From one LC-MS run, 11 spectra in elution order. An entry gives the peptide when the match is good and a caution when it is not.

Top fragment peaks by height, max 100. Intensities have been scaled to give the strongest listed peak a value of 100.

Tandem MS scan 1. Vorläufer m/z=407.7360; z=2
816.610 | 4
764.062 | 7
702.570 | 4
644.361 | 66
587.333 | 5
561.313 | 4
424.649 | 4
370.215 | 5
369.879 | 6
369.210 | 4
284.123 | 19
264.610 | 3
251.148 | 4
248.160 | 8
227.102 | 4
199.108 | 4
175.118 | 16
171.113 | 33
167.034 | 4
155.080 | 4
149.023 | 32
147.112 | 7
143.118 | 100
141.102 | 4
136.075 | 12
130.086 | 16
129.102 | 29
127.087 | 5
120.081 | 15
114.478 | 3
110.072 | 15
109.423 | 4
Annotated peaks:
y1+: 147.112
y2+: 248.160
y5+: 587.333
y6+: 644.361
b2+: 171.113
y1-H2O+: 129.102
y1-NH3+: 130.086
a2+: 143.118
internal GP-CO: 127.087
internal GP: 155.080
internal PE-CO: 199.108
internal PE: 227.102
internal GPE: 284.123
First choice: AVGPEITK (favoured)

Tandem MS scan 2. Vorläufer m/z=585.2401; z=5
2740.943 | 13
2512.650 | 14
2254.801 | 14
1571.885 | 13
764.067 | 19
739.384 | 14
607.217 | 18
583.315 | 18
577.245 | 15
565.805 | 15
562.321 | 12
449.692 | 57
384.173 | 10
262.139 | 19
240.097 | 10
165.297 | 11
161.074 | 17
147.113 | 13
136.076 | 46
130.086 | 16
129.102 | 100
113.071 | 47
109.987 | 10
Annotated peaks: none
First choice: no confident match

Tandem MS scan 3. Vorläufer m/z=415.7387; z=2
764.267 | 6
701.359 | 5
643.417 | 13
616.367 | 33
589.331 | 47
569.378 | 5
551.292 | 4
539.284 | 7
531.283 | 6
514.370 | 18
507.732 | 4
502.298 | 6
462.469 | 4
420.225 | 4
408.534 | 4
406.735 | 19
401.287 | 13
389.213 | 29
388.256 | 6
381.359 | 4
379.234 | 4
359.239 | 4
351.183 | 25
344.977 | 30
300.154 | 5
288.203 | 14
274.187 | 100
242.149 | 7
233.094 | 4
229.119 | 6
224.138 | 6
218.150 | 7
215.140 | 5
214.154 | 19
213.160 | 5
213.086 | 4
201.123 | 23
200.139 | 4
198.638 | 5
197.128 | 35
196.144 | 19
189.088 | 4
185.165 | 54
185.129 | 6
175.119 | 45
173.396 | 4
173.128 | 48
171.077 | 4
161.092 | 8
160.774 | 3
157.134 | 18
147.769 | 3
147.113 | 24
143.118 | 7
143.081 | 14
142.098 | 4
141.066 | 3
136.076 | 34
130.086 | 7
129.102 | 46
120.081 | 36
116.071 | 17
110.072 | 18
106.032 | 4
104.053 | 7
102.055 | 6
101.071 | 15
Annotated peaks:
y1+: 175.119
y2+: 274.187
y3+: 389.213
y4+: 502.298
y5+: 589.331
b2+: 242.149
b2-H2O+: 224.138
b5-H2O+: 539.284
a1+: 101.071
a2+: 214.154
p-H2O++: 406.735
First choice: QLSLDVR (probable)
Elemental formula: C35H63N11O12
Error: -3.5 ppm
Bonds covered: 5 of 6

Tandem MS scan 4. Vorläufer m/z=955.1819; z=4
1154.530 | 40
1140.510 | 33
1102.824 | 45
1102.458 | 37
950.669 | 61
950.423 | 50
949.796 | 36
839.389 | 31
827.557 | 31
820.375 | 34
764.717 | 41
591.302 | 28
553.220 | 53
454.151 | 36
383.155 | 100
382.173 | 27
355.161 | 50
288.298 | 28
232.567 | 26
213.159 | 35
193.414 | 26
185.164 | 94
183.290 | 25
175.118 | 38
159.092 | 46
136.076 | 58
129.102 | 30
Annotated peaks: none
First choice: unknown

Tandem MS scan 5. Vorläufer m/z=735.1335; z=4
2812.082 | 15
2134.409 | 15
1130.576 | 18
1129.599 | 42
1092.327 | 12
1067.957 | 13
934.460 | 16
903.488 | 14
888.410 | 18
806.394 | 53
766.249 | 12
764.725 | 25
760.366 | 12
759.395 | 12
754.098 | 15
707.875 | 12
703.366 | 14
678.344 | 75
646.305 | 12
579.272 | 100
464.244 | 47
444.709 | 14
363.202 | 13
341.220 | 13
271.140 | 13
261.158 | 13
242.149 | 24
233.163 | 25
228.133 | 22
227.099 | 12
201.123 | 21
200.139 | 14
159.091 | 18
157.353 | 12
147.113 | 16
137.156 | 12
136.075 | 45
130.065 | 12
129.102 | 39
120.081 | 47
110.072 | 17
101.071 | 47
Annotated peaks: none
First choice: no peptide assigned

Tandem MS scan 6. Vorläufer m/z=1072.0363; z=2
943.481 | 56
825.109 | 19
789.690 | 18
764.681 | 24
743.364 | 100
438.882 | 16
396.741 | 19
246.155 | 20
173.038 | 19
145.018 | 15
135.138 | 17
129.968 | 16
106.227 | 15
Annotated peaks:
y2+: 246.155
y7+: 743.364
y9+: 943.481
First choice: LAEVTEEEWLSIPEVGDAR (uncertain)

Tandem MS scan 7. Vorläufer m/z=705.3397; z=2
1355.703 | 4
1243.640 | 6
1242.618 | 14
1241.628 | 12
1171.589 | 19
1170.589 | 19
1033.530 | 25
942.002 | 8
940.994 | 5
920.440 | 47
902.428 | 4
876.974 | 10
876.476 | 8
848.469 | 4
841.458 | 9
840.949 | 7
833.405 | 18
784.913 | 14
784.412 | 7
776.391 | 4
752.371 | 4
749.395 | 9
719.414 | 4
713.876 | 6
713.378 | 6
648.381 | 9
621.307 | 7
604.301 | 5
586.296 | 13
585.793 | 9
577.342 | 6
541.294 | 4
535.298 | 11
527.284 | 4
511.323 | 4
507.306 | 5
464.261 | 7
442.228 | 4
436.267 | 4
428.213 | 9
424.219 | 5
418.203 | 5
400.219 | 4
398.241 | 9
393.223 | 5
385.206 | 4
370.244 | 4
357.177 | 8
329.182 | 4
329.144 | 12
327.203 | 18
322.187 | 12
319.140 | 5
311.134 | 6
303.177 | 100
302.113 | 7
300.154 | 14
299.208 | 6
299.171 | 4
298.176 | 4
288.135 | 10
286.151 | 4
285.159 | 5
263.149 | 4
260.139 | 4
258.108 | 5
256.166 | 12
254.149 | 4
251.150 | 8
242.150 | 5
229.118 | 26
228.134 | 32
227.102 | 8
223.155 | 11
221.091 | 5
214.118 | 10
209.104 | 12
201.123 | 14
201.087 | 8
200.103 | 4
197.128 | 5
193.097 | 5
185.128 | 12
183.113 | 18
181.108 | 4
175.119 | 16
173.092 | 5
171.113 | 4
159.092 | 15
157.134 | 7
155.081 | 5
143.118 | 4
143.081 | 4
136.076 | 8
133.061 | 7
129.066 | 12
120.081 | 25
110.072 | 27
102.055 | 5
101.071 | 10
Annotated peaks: none
First choice: not identified

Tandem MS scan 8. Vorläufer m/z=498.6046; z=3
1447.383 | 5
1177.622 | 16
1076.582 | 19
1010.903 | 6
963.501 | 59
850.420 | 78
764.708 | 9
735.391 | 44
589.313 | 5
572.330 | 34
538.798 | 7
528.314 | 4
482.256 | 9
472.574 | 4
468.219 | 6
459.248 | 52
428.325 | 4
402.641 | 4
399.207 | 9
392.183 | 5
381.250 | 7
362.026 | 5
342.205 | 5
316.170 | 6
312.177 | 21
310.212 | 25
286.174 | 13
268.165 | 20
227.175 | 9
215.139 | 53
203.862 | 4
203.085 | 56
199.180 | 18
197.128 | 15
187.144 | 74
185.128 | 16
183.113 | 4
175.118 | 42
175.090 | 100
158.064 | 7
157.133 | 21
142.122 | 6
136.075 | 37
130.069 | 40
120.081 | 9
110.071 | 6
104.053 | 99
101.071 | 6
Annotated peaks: none
First choice: none found

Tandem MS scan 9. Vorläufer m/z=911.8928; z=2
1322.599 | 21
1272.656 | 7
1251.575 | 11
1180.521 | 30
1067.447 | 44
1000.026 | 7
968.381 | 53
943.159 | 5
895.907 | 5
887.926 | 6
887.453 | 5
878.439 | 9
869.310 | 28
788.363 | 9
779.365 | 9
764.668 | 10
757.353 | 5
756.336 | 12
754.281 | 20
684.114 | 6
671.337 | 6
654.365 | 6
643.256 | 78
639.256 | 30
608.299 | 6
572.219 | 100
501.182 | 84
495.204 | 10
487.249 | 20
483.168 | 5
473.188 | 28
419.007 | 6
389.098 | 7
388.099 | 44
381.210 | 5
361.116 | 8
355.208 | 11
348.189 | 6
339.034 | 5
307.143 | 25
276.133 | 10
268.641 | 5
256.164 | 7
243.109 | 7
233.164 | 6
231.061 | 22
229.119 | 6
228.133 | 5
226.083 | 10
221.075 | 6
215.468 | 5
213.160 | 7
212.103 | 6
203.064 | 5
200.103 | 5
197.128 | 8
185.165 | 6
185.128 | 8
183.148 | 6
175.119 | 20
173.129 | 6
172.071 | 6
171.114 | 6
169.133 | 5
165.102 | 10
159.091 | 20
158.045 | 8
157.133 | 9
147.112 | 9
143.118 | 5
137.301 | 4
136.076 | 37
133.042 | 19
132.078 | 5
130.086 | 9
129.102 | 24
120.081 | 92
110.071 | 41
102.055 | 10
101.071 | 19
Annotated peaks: none
First choice: unknown

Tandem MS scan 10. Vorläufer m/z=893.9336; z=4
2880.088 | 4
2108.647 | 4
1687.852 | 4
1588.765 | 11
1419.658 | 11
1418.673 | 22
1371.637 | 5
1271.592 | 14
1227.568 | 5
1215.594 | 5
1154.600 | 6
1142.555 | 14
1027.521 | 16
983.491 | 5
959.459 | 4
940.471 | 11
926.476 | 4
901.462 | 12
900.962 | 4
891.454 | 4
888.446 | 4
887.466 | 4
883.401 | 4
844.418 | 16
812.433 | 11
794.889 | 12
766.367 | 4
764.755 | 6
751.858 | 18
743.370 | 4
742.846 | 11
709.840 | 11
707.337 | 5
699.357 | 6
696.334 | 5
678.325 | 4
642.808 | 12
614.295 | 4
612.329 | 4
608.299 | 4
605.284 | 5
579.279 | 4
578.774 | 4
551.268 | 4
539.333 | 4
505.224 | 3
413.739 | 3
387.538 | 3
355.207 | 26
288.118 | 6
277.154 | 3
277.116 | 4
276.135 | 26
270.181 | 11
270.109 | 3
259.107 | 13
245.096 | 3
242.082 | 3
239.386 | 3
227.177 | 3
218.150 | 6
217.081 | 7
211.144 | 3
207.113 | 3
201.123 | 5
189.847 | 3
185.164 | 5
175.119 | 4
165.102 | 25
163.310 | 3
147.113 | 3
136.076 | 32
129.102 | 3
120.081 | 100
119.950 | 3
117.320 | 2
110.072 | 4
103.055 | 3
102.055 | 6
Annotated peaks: none
First choice: unknown

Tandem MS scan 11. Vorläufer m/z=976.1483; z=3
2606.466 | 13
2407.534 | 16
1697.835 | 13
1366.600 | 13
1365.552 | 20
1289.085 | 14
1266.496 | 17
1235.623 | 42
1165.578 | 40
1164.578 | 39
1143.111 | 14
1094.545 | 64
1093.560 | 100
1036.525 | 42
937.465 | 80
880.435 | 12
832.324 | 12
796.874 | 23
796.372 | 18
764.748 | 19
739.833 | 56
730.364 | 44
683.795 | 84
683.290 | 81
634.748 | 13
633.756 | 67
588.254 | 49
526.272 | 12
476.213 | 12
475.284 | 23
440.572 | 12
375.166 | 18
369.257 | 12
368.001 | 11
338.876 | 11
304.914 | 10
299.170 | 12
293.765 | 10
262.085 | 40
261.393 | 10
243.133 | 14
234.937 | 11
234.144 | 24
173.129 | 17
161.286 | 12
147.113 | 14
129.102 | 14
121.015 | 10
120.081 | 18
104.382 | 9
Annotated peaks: none
First choice: no reliable match

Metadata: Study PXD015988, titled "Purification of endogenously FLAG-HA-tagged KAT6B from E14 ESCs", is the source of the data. The origin of the sample is Mus musculus. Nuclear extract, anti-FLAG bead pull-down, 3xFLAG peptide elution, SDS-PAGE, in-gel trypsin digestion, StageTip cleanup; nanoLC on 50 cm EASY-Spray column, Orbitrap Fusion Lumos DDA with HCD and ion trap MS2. Sample conditions: strain: E14 embryonic stem cells; material: nuclear extract; genotype: endogenous N-terminal FLAG-HA-tagged Kat6b; treatment: FLAG affinity purification, bait KAT6B; extract: anti-FLAG pull-down eluate, in-gel trypsin digest. Proteins were proteolysed with trypsin. Instrument used: Orbitrap Fusion Lumos. Fragmentation used: HCD.